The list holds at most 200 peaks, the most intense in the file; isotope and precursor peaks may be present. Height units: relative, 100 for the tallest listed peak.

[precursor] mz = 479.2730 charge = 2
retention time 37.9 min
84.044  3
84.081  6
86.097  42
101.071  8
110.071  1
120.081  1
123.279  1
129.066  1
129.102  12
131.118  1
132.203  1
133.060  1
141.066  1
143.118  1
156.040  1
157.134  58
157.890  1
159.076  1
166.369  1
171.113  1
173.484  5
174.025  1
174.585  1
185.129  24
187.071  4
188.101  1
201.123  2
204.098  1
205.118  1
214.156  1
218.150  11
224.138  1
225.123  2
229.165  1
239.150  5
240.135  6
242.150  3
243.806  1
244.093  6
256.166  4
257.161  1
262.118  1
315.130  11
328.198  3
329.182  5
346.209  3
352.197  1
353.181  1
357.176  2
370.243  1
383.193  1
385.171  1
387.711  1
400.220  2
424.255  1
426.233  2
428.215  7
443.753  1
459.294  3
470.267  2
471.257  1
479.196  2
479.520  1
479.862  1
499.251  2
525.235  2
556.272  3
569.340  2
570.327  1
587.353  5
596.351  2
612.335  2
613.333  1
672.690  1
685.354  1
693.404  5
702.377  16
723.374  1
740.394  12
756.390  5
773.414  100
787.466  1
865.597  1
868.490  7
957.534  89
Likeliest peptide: AIADQLQKA (99%)
PTMs: none
Formula: C41H72N12O14
Monoisotopic mass: 956.5291 Da
Intensity explained: 86%
Cleavages seen: 8 of 8
Species: Homo sapiens
Measured neutral mass: 956.531 Da
Peak annotations: imm(Q-NH3) 84.044, imm(K-NH3) 84.081, imm(L/I) 86.097, imm(Q) 101.071, a2 157.134, internal AD-CO 159.076, b2 185.129, internal AD 187.071, y2-NH3 201.123, internal QL-CO 214.156, y2 218.150, internal QK-CO 229.165, internal QL 242.150, internal DQ 244.093, b3 256.166, internal QK 257.161, internal ADQ 315.130, y3-H2O 328.198, y3-NH3 329.182, y3 346.209, b4-H2O 353.181, internal DQL 357.176, internal LQK 370.243, b8-NH3^2 426.233, internal IADQ 428.215, y8^2 443.753, y4 459.294, precursor-H2O^2 470.267, a5 471.257, b5 499.251, y5-NH3 570.327, y5 587.353, b6 612.335, b6+i 613.333, y6-NH3 685.354, y6 702.377, b7-NH3 723.374, b7 740.394, y7-NH3 756.390, y7 773.414, b8 868.490, precursor 957.534

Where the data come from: Taxonomy: Homo sapiens. Sample conditions: run type: fraction series; strain: SK-N-MC expressing HLA-A*02:01; material: cells; health: Ewing sarcoma; treatment: untreated; extract: HLA class I peptides (bb7.2 immunoprecipitation); fraction: 2. Which protease was used? None; the peptides were measured undigested. Recorded on Orbitrap Fusion.